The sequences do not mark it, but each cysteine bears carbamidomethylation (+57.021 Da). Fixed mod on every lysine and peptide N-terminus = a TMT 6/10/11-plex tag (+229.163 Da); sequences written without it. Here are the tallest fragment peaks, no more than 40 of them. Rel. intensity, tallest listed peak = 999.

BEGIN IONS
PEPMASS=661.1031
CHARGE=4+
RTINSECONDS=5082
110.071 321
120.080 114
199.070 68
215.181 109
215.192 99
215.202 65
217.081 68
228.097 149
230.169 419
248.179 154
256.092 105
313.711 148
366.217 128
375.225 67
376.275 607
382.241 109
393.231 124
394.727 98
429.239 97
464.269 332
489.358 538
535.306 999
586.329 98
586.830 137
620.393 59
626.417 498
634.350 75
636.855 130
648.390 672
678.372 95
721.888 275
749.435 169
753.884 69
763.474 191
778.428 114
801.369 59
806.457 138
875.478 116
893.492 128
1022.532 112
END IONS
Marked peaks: {"110.07": "imm H", "120.08": "imm F", "199.07": "SE-18 internal", "217.08": "SE internal", "230.17": "cleaved tag", "313.71": "y3^2", "376.28": "y1", "382.24": "y4^2", "393.23": "b1", "464.27": "b2", "489.36": "y2", "535.31": "b3", "586.33": "y7^2", "586.83": "y7^2 13C", "620.39": "a4", "626.42": "y3", "636.86": "y8^2", "648.39": "b4", "721.89": "y10-64^2", "749.44": "b5", "753.88": "y10^2", "763.47": "y4", "806.46": "b6", "875.48": "b7-18", "893.49": "b7", "1022.53": "b8"}
Assignment: YAALTGSELSM[Oxidation]TFNFHHLK (high)
Mods: oxidation on M11
Precursor error: +2.2 ppm
Measured neutral mass: 2640.383 Da

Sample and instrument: Protease: trypsin.